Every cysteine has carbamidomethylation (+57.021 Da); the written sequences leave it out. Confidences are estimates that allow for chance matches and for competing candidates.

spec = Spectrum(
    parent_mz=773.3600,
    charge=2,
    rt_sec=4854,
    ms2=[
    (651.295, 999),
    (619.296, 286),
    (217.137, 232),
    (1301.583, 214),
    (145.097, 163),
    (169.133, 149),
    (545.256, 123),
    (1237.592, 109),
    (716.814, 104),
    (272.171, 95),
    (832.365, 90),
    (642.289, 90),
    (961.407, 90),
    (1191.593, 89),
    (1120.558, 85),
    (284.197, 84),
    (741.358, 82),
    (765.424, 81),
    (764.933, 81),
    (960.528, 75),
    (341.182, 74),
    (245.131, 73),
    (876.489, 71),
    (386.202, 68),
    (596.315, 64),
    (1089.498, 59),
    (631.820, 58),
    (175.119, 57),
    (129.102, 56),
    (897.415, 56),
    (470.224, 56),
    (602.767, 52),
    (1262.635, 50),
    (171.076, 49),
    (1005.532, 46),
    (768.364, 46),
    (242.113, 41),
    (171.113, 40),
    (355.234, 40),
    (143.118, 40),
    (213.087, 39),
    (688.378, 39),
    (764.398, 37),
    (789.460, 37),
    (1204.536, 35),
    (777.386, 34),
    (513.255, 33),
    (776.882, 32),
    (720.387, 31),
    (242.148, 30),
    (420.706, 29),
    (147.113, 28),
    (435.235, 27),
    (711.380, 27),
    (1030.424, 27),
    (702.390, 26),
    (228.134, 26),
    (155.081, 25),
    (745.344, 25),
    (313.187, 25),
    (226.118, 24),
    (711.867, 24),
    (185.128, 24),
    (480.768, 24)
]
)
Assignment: LMPDKESM[Oxidation]YYPR
Chance of being right: 99%
PTMs: oxidation on M8 | Precursor error: +3.3 ppm | Share of listed intensity explained: 61% | Protein match: Ganglioside-induced differentiation-associated protein 1 (GDAP1, Q8TB36) | Protein positions: 109-120 | Protein's organism: Homo sapiens | Order not shown by the fragments: S7-Y9
Peak annotations:
- y(1), 175.119
- y(2), 272.171
- y(3), 435.235
- y(6), 832.365
- y(7), 961.407
- y(8), 1089.498
- y(8)++, 545.256
- y(9), 1204.536
- y(9)++, 602.767
- y(10), 1301.583
- y(10)++, 651.295
- y(11)++, 716.814
- b(2), 245.131
- y(6)-CH4SO, 768.364
- y(7)-CH4SO, 897.415
- y(8)-CH4SO++, 513.255
- y(10)-CH4SO, 1237.592
- y(10)-CH4SO++, 619.296
- y(10)-H2O++, 642.289
- a(2), 217.137
- parent-CH4SO++, 741.358
- PD internal, 213.087
- PDK internal, 341.182
- PDKE internal, 470.224

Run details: Biological source: Homo sapiens. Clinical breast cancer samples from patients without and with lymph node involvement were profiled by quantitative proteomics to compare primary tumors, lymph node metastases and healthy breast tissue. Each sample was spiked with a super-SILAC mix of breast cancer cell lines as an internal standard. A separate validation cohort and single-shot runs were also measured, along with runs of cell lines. Digestion of the proteins employed trypsin. Ions fragmented via HCD.